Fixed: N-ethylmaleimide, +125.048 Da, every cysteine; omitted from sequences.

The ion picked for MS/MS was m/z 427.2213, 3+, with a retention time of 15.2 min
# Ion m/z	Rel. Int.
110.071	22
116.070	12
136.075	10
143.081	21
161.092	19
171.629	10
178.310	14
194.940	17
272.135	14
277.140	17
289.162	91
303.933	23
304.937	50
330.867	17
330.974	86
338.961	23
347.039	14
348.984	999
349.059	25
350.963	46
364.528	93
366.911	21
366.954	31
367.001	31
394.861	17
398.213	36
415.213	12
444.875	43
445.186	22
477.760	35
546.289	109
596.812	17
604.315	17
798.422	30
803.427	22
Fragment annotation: 289.16 y2+ +NR, 477.76 y8++, 546.29 y9++ +H, 364.53 y9+++, 596.81 y10++ +T, 398.21 y10+++, 272.14 y2-NH3+, 161.09 a2+, 110.07 Imm-H
Peptide matches:
#1 STHRPPSLDNR (0.99)
Molecular formula: C52H86N20O18
Theoretical neutral mass: 1278.6429 Da
Explained intensity: 21%
Backbone bonds with an ion: 4 of 10
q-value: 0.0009
Species: Rhodotorula toruloides
Order not fixed by the main ion series: R4-D9, N10-R11

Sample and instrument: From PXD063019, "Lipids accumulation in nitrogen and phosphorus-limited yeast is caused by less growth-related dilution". The study covers Yarrowia lipolytica and Rhodotorula toruloides. Sample details: strain: IFO0880; material: cells; method: label-free data-dependent acquisition, Orbitrap Fusion Lumos. Protease used: trypsin. The technique used to fragment the peptides was HCD.